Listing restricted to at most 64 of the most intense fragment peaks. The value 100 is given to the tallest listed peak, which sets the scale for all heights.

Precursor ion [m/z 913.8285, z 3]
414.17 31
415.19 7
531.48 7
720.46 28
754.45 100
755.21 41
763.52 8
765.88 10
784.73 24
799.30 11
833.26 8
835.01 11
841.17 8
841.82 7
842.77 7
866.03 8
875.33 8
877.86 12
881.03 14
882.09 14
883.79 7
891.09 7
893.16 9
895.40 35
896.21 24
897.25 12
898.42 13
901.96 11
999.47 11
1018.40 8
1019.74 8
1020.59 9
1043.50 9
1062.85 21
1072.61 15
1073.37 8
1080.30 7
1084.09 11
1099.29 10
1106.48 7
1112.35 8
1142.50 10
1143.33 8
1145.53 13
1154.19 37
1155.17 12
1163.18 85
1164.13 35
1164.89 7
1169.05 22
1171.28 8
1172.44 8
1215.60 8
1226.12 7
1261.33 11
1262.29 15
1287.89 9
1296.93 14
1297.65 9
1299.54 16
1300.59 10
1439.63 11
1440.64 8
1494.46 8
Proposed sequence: STNVAVDSGGGLLKPTVASQNQSLPVAK as its M+1 isotope
Posterior probability: 0.80
Other candidates: another sequence or form (prob. 0.20)
Fragment ions: b24++ at 1163.18 | b24-H2O++ at 1154.19 | y4 at 414.17 | y14++ at 720.46 | y15++ at 784.73 | y24++ at 1169.05 | b22++ at 1062.85 | b14 at 1299.54 | b27++ at 1296.93 | b19++ at 877.86 | b21++ at 999.47 | y14 at 1439.63 | y22++ at 1084.09 | b17++ at 799.30 | b26++ at 1261.33 | y11 at 1142.50 | b14 13C at 1300.59 | b27-H2O++ at 1287.89 | y11 13C at 1143.33 | y14 13C at 1440.64 | y16++ at 841.17 | b23++ at 1106.48 | y4 13C at 415.19

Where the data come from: Protein cleavage by trypsin. MS2 fragmentation method: CID. Fragment tolerance: 0.5 m/z.